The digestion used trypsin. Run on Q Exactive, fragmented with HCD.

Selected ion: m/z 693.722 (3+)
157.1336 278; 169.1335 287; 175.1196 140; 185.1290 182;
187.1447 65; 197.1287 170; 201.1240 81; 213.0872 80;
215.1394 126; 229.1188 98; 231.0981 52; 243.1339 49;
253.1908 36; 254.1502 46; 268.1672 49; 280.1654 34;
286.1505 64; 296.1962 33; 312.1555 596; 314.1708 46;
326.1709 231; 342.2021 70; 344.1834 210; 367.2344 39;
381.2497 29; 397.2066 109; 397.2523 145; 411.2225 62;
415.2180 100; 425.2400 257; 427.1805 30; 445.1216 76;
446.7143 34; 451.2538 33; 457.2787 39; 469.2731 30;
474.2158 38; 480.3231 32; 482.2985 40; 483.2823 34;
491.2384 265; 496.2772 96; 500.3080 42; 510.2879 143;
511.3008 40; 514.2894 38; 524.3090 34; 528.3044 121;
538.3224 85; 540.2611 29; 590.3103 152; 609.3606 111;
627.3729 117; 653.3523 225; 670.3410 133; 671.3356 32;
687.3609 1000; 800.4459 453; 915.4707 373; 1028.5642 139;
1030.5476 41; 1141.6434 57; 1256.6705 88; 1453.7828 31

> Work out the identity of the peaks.
175.1196 = y1 +R; 491.2384 = y4 +GMQ; 590.3103 = y5 +V; 687.3609 = y6 +P; 344.1834 = y6++; 800.4459 = y7 +L; 915.4707 = y8 +D; 1028.5642 = y9 +I; 1141.6434 = y10 +I; 1256.6705 = y11 +D; 185.1290 = b2 +AL; 314.1708 = b3 +E; 415.2180 = b4 +T; 528.3044 = b5 +L; 627.3729 = b6 +V; 286.1505 = y2-NH3; 474.2158 = y4-NH3; 670.3410 = y6-NH3; 397.2066 = b4-H2O; 510.2879 = b5-H2O; 609.3606 = b6-H2O; 157.1336 = a2; 500.3080 = a5; 169.1335 = int(VP-CO); 187.1447 = int(TL-CO); 197.1287 = int(VP); 201.1240 = int(DI-CO); 213.0872 = int(ET-H2O); 215.1394 = int(TL); 229.1188 = int(DI); 231.0981 = int(ET); 243.1339 = int(LE); 254.1502 = int(PVG); 296.1962 = int(VPV); 312.1555 = int(PVD); 326.1709 = int(DLP); 342.2021 = int(DII); 367.2344 = int(LPVG); 411.2225 = int(VPVD); 425.2400 = int(PVDI); 538.3224 = int(PVDII); 653.3523 = int(PVDIID)

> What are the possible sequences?
ALETLVPVDIIDLPVGMQR 99%

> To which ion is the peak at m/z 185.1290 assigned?
You are looking at b2 at m/z 185.1290, which corresponds to the first 2 residues (AL), charge 1+.

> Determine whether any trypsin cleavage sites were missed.
None.